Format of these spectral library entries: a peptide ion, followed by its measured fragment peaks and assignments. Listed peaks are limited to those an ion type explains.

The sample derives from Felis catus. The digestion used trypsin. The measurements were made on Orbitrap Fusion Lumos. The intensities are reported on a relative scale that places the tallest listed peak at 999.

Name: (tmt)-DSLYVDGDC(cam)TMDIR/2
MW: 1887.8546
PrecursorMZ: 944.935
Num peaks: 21
175.118 225 y1
230.170 164 intact tag
271.176 42 y2-NH3
288.202 999 y2
345.196 195 b1
404.232 58 a2
432.228 129 b2
517.318 102 a3
545.312 205 b3
680.379 59 a4
708.376 353 b4
795.347 188 y6
807.444 147 b5
922.469 241 b6
967.394 399 y8
1082.421 95 y9
1094.515 197 b8
1181.489 106 y10
1344.543 82 y11
1544.677 110 y13
1601.657 190 b12
Confidence in the match: high, 99%

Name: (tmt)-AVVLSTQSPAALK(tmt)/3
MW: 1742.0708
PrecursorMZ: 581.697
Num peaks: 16
101.071 65 immonium Q
169.096 144 int. PA
230.170 597 intact tag
376.275 999 y1
400.274 170 b2
489.359 469 y2
499.344 528 b3
560.395 418 y3
612.427 320 b4
631.431 255 y4
681.447 100 b5-H2O
699.459 189 b5
728.487 495 y5
782.490 128 b6-H2O
800.502 93 b6
1015.594 93 b8
Confidence in the match: high, 99%

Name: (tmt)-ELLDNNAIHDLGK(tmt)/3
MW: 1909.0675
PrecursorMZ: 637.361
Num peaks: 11
110.071 640 immonium H
230.170 896 intact tag
376.276 999 y1
399.736 379 y5++
433.296 371 y2
546.382 404 y3
661.410 359 y4
700.410 346 b4
798.470 360 y5
981.531 272 b7-H2O
999.529 798 b7
Confidence in the match: high, 99%